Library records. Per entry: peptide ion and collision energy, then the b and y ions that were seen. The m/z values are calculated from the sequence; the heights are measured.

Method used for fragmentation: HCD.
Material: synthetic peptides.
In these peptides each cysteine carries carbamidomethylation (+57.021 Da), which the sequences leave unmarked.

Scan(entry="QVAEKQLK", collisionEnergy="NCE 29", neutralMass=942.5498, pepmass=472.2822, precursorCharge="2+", m_z=[147.11, 228.13, 260.20, 358.72, 388.26, 516.35, 645.39, 716.43], intensity=[58, 11, 13, 32, 12, 15, 12, 100], annotation=["y1", "b2", "y2", "y6²⁺", "y3", "y4", "y5", "y6"])

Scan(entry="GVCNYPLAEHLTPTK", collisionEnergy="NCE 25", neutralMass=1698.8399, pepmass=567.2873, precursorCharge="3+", m_z=[147.11, 157.10, 248.16, 317.13, 345.21, 348.71, 413.23, 431.17, 446.26, 448.75, 505.29, 553.81, 559.34, 594.23, 635.35, 692.37, 696.40, 772.38, 825.45, 896.48, 1009.57, 1106.62, 1269.68], intensity=[3, 18, 1, 12, 12, 2, 1, 1, 5, 3, 4, 81, 3, 3, 41, 39, 4, 100, 3, 7, 3, 31, 3], annotation=["y1", "b2", "y2", "b3", "y3", "y6²⁺", "y7²⁺", "b4", "y4", "y8²⁺", "y9²⁺", "y10²⁺", "y5", "b5", "y11²⁺", "y12²⁺", "y6", "y13²⁺", "y7", "y8", "y9", "y10", "y11"])

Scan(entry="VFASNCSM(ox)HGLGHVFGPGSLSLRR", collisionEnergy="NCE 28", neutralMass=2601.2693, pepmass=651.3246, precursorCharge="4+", m_z=[175.12, 247.14, 318.18, 405.21, 471.78, 545.31, 563.98, 594.85, 642.00, 663.38, 691.89, 695.35, 733.36, 748.43, 762.37, 776.94, 786.05, 835.07, 845.47, 962.50, 1042.52, 1178.57], intensity=[13, 31, 6, 3, 5, 11, 4, 5, 7, 3, 7, 17, 18, 3, 26, 10, 100, 27, 7, 3, 3, 3], annotation=["y1", "b2", "b3", "b4", "y9²⁺", "y10²⁺", "y16³⁺", "y11²⁺", "y18³⁺", "y12²⁺", "y13²⁺", "y19³⁺", "y20³⁺", "y14²⁺", "y21³⁺", "y15²⁺", "y22³⁺", "y23³⁺", "y16²⁺", "y18²⁺", "y19²⁺", "y22²⁺"])

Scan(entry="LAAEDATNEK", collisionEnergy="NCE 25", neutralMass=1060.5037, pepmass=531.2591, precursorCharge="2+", m_z=[147.11, 185.13, 256.17, 276.16, 281.65, 339.16, 385.21, 390.20, 403.68, 439.20, 474.72, 491.25, 500.24, 562.28, 571.27, 672.32, 677.31, 786.36, 806.35, 877.39, 915.41, 948.43], intensity=[2, 95, 21, 2, 1, 1, 9, 5, 2, 22, 8, 9, 4, 12, 1, 1, 35, 1, 27, 100, 1, 27], annotation=["y1", "b2", "b3", "y2", "y5²⁺", "y6²⁺", "b4", "y3", "y7²⁺", "y8²⁺", "y9²⁺", "y4", "b5", "y5", "b6", "b7", "y6", "b8", "y7", "y8", "b9", "y9"])

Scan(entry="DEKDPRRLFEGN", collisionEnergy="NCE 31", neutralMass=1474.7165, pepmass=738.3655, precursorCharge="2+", m_z=[133.06, 373.17, 488.20, 494.77, 552.28, 579.31, 616.33, 643.83, 672.34, 680.85, 735.38, 741.35, 988.53], intensity=[2, 1, 11, 100, 2, 1, 10, 5, 9, 20, 2, 1, 8], annotation=["y1", "b3", "b4", "y8²⁺", "y9²⁺", "b9²⁺", "y10²⁺", "b10²⁺", "b11²⁺", "y11²⁺", "y6", "b6", "y8"])